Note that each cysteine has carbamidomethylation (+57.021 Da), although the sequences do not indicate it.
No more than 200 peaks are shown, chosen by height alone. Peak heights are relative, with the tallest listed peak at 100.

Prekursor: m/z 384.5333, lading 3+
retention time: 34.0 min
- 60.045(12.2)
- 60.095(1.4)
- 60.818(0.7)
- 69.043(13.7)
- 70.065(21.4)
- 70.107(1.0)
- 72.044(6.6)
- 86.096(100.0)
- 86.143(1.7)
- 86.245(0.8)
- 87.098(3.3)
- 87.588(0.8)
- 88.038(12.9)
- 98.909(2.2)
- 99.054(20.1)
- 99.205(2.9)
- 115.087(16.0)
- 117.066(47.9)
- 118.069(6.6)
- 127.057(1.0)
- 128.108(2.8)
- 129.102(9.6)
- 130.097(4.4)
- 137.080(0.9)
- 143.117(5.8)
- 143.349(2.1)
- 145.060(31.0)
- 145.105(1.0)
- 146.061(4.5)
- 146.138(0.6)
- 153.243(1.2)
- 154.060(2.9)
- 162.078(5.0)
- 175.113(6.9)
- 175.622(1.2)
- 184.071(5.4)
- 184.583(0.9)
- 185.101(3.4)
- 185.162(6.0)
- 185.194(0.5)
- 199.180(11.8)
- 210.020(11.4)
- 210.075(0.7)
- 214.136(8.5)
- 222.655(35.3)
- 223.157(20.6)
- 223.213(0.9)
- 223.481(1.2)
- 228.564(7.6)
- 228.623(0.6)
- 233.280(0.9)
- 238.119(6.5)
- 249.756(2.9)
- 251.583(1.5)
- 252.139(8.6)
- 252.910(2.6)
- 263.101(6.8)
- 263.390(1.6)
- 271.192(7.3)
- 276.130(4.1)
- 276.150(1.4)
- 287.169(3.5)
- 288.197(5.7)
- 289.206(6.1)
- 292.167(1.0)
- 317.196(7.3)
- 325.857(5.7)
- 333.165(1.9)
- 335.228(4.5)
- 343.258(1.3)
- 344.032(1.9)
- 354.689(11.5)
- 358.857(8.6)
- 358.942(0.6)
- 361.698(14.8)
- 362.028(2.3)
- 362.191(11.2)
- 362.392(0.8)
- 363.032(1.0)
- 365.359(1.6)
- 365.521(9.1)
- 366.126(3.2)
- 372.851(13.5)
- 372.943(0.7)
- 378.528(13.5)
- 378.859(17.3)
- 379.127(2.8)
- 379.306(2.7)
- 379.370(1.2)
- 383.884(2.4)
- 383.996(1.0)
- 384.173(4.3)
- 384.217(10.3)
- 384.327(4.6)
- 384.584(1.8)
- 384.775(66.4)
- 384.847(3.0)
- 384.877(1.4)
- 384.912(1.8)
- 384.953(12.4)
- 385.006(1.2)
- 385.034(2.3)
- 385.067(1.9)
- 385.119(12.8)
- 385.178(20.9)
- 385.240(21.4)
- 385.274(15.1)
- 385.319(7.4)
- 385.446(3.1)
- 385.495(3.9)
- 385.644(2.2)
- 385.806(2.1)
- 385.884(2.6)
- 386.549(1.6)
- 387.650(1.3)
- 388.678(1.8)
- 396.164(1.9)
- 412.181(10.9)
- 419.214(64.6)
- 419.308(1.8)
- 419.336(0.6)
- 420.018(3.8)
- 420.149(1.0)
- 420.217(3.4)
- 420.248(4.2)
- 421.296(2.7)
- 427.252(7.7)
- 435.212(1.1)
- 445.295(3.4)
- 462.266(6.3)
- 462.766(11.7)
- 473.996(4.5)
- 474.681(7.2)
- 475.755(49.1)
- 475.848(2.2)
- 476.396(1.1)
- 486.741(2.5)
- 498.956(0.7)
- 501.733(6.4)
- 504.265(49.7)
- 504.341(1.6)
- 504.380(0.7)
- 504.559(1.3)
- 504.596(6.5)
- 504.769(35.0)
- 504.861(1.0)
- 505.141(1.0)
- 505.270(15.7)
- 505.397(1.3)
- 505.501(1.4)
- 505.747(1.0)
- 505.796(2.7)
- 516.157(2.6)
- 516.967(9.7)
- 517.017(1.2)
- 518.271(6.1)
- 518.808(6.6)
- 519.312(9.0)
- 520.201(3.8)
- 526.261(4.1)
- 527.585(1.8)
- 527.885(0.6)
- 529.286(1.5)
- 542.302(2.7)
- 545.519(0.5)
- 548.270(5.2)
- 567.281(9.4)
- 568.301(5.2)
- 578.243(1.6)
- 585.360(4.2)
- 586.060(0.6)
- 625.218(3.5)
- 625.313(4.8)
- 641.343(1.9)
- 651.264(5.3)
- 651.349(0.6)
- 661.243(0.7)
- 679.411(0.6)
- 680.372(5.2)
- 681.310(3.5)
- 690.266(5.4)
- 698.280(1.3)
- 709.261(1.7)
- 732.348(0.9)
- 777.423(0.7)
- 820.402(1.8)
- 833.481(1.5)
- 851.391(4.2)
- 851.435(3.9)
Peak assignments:
imm S	60.05
imm L/I	86.10
imm L/I 13C	87.10
imm D	88.04
a_2	117.07
a_2 13C	118.07
b_2	145.06
b_3-H2O	184.07
y_3^2+	222.66
y_3^2+ 13C	223.16
y_5^2+	361.70
y_9^3+	365.52
p-H2O^3+	378.53
p-NH3^3+	378.86
b_5-H2O	412.18
y_6^2+	419.21
y_7^2+	475.76
y_8^2+	504.27
y_4-NH3	542.30
b_7-H2O	690.27
Likeliest peptide: GSGIDYDLRR - 0.98
Modified residues: none
Elemental formula: C48H78N16O17
Measured neutral mass: 1150.578 Da

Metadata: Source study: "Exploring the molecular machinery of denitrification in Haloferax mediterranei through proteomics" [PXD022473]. The sample derives from Haloferax mediterranei ATCC 33500. Recorded for this sample: strain: R-4 (ATCC 33500); material: membrane fraction (detergent micelles); genotype: wild type; treatment: anaerobic with 50 mM nitrate (denitrifying); time: 6 days anaerobic incubation; medium: 20% salt water with 0.5% yeast extract; extract: Triton X-100 solubilised membrane proteins; method: reversed-phase peptide LC, positive ESI QTOF, Auto MS/MS. The digesting enzyme was trypsin. Fragmentation used: CID.